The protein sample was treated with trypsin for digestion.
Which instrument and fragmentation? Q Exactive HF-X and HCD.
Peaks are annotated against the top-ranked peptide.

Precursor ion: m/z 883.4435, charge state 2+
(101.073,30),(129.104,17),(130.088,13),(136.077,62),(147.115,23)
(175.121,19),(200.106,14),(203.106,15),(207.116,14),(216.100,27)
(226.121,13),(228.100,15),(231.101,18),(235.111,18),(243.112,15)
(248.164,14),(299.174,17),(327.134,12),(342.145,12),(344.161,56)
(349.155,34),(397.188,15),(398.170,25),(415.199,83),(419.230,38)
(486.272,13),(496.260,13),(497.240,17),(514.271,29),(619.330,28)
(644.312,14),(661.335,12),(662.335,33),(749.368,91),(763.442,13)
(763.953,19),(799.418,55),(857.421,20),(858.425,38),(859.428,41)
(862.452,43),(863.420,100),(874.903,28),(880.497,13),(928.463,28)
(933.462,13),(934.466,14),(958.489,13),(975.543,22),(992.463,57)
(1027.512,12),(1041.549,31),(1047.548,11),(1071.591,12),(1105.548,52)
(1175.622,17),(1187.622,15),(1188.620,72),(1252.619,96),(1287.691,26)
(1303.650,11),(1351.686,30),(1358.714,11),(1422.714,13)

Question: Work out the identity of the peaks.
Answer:
| m/z | ion |
|---|---|
| 101.073 | imm Q |
| 175.121 | y1 |
| 200.106 | internal-QA |
| 216.100 | b2 |
| 243.112 | internal-NQ |
| 299.174 | internal-QAV |
| 327.134 | b3-NH3 |
| 344.161 | b3 |
| 397.188 | b4-H2O |
| 398.170 | b4-NH3 |
| 415.199 | b4 |
| 486.272 | a5 |
| 496.260 | b5-H2O |
| 497.240 | b5-NH3 |
| 514.271 | b5 |
| 619.330 | y5 |
| 644.312 | b6-NH3 |
| 661.335 | b6 |
| 799.418 | y7-CH4SO |
| 863.420 | y7 |
| 928.463 | y8-CH4SO |
| 992.463 | y8 |
| 1041.549 | y9-CH4SO |
| 1105.548 | y9 |
| 1188.620 | y10-CH4SO |
| 1252.619 | y10 |
| 1287.691 | y11-CH4SO |
| 1351.686 | y11 |
| 1422.714 | y12 |

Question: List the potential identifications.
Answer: TNQAVFLEPM(+15.99)PAFER
Confidence in the match: 99%

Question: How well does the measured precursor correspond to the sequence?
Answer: m/z (calc) = 883.4325; error = +12.4 ppm.

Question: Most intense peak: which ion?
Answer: It is y7 at m/z 863.420: the last 7 residues (PMPAFER), charge 1+.

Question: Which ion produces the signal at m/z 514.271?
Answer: You are looking at b5 at m/z 514.271, which corresponds to the first 5 residues (TNQAV), charge 1+.